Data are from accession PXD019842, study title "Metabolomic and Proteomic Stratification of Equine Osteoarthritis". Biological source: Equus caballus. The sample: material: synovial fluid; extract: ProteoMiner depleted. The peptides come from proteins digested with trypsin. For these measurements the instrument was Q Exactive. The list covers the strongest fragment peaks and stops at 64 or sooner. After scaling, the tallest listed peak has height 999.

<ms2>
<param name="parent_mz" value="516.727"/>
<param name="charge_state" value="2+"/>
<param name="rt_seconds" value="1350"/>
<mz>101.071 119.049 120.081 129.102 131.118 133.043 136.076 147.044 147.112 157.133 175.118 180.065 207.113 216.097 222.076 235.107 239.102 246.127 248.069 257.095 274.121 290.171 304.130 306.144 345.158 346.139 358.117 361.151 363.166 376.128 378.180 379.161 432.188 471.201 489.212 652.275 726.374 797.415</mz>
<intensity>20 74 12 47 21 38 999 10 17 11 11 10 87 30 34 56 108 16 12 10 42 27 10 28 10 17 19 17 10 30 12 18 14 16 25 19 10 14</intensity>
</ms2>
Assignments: y2 239.10; b2 274.12; b3 361.15; b4 489.21; b5 652.28; y4-H2O 363.17; b4-H2O 471.20; a2 246.13; int. YA-CO 207.11; int. SQ 216.10; int. YA 235.11; int. C[+57.0215]S 248.07; int. YAA 306.14; int. C[+57.0215]SQ-H2O 358.12; int. C[+57.0215]SQ 376.13; int. SQY 379.16; immonium Q 101.07; immonium C(cam) 133.04; immonium Y 136.08
Candidate: LC[+57.0215]SQYAAYG
Match probability: 0.60
Runners-up: IC[+57.0215]SQYAAYG, probability 0.15
Measured neutral mass: 1031.439 Da